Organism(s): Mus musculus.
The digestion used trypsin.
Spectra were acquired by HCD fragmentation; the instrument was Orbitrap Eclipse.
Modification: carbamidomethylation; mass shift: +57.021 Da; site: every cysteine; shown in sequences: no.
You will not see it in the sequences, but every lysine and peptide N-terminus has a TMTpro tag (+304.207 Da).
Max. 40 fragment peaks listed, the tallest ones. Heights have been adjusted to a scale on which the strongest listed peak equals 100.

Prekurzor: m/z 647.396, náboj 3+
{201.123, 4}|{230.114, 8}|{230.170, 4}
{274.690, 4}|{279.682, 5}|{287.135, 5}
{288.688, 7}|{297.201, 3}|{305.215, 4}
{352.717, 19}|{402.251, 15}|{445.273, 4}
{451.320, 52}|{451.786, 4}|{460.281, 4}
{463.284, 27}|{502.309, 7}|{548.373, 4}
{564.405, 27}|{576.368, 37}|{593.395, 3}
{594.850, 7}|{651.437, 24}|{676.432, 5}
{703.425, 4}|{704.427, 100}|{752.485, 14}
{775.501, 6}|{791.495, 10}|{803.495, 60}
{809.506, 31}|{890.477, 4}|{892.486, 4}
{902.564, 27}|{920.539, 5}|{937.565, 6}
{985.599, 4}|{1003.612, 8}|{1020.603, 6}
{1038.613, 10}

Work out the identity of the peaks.
451.320 = y1; 564.405 = y2; 651.437 = y3; 752.485 = y4; 809.506 = y5; 937.565 = y6; 1038.613 = y7; 463.284 = b2; 576.368 = b3; 704.427 = b4; 803.495 = b5; 902.564 = b6; 1003.612 = b7; 791.495 = y5-H2O; 920.539 = y6-NH3; 460.281 = y6-H2O^2+; 1020.603 = y7-H2O; 445.273 = b2-H2O; 985.599 = b7-H2O; 548.373 = a3; 676.432 = a4; 775.501 = a5; 201.123 = internal VT; 230.114 = internal TQ; 287.135 = internal TQG; 305.215 = cleaved tag

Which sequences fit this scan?
GTIQVVTQGTSLK
How sure: very high
Runners-up: none

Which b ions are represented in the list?
b2, b3, b4, b5, b6 and b7.

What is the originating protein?
D-3-phosphoglycerate dehydrogenase (Phgdh, Q61753), residues 352 to 364.

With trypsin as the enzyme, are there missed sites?
Missed cleavages: none.

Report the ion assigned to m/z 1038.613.
The ion at m/z 1038.613 is y7, corresponding to the last 7 residues (TQGTSLK), charge 1+.